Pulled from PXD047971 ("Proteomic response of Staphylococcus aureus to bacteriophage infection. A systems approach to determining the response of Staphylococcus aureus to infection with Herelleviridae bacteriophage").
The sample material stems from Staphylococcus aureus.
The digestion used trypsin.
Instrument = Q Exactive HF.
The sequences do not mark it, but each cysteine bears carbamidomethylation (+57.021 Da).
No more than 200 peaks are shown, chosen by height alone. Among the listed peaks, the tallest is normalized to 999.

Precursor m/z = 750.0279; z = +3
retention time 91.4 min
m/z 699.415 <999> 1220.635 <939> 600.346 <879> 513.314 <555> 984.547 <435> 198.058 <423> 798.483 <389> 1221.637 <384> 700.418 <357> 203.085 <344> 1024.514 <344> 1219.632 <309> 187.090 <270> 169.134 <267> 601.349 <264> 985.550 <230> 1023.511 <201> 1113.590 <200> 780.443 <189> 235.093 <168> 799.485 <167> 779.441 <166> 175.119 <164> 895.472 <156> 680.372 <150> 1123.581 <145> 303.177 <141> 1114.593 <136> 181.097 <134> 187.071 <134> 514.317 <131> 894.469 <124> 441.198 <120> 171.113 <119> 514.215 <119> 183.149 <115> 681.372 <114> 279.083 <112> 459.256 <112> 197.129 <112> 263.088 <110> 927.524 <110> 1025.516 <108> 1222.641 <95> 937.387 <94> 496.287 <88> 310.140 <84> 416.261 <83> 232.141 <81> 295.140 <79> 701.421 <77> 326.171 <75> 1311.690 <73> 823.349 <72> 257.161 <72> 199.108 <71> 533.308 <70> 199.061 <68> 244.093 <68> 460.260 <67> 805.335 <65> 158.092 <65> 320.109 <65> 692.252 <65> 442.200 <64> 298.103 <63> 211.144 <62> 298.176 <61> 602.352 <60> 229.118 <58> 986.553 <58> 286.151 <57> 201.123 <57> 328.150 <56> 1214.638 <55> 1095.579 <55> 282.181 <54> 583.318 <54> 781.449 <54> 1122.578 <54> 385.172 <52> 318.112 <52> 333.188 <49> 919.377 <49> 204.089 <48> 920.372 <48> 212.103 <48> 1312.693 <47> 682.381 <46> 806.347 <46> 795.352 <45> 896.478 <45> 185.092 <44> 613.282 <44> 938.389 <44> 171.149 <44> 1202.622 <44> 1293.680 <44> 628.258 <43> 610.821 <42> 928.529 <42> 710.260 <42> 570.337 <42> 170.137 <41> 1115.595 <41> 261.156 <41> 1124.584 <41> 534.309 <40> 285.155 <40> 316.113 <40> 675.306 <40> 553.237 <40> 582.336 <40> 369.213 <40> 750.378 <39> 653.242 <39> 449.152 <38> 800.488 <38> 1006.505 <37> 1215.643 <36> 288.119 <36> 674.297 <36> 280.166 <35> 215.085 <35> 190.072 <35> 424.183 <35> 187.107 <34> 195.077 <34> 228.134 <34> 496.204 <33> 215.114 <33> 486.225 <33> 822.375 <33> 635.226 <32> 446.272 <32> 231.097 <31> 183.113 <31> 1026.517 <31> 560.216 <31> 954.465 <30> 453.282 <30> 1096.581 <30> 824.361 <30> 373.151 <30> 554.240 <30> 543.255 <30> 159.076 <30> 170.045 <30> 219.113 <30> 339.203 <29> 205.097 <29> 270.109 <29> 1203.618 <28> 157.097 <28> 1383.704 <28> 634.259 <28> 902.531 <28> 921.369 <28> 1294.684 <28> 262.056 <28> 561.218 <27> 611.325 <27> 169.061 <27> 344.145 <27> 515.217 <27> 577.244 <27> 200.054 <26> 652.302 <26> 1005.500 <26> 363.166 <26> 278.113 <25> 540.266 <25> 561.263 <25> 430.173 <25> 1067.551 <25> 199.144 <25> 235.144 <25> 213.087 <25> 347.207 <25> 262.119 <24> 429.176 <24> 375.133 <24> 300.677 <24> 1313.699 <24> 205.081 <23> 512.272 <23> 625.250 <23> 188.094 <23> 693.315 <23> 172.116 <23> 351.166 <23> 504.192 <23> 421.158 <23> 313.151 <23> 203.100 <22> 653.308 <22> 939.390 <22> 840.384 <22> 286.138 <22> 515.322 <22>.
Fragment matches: 175.119 -> y1; 232.141 -> y2; 303.177 -> y3; 416.261 -> y4; 513.314 -> y5; 257.161 -> y5(2+); 600.346 -> y6; 300.677 -> y6(2+); 699.415 -> y7; 798.483 -> y8; 927.524 -> y9; 984.547 -> y10; 1113.590 -> y11; 1214.638 -> y12; 1311.690 -> y13; 263.088 -> b2; 320.109 -> b3; 449.152 -> b4; 653.242 -> b6; 710.260 -> b7; 823.349 -> b8; 937.387 -> b9; 158.092 -> y1-NH3; 215.114 -> y2-NH3; 286.151 -> y3-NH3; 496.287 -> y5-NH3; 582.336 -> y6-H2O; 583.318 -> y6-NH3; 1095.579 -> y11-H2O; 1293.680 -> y13-H2O; 635.226 -> b6-H2O; 692.252 -> b7-H2O; 805.335 -> b8-H2O; 919.377 -> b9-H2O; 235.093 -> a2; 421.158 -> a4; 625.250 -> a6; 795.352 -> a8; 157.097 -> int(SP-CO); 159.076 -> int(GE-CO); 169.061 -> int(GE-H2O); 171.113 -> int(GI); 171.149 -> int(VV-CO); 181.097 -> int(PT-H2O); 183.149 -> int(PI-CO); 185.092 -> int(SP); 187.071 -> int(GE); 187.107 -> int(VS); 199.108 -> int(PT); 199.144 -> int(VV); 201.123 -> int(EV-CO); 203.100 -> int(TE-CO); 205.097 -> int(GF); 211.144 -> int(PI); 212.103 -> int(NP); 213.087 -> int(TE-H2O); 228.134 -> int(IN); 229.118 -> int(EV); 231.097 -> int(TE); 244.093 -> int(GEG); 262.119 -> int(GFG); 270.109 -> int(TEG-H2O); 280.166 -> int(SPI-H2O); 282.181 -> int(PIA); 285.155 -> int(GIN); 286.138 -> int(GEV); 288.119 -> int(TEG); 295.140 -> int(NPT-H2O); 298.103 -> int(EGE-H2O); 298.176 -> int(SPI); 310.140 -> int(PTE-H2O); 313.151 -> int(NPT); 316.113 -> int(EGE); 318.112 -> int(MGE); 328.150 -> int(PTE); 339.203 -> int(PIAG); 369.213 -> int(SPIA); 375.133 -> int(MGEG); 385.172 -> int(PTEG); 514.215 -> int(PTEGE); 613.282 -> int(PTEGEV); 172.116 -> int(GI)+i; 514.317 -> y5+i; 515.217 -> int(PTEGE)+i; 515.322 -> y5+2i; 601.349 -> y6+i; 602.352 -> y6+2i; 700.418 -> y7+i; 701.421 -> y7+2i; 799.485 -> y8+i; 800.488 -> y8+2i; 920.372 -> b9-H2O+i; 921.369 -> b9-H2O+2i; 928.529 -> y9+i; 938.389 -> b9+i; 939.390 -> b9+2i; 985.550 -> y10+i; 986.553 -> y10+2i; 1096.581 -> y11-H2O+i; 1114.593 -> y11+i; 1115.595 -> y11+2i; 1215.643 -> y12+i; 1294.684 -> y13-H2O+i; 1312.693 -> y13+i; 1313.699 -> y13+2i
Potential peptides: {"MMGEGFGINPTEGEVVSPIAGR": "99%"}
Formula: C96H154N26O32S2 | Calculated mass: 2247.0664 Da | Cleavages seen: 19 of 21 | Observed mass: 2247.062 Da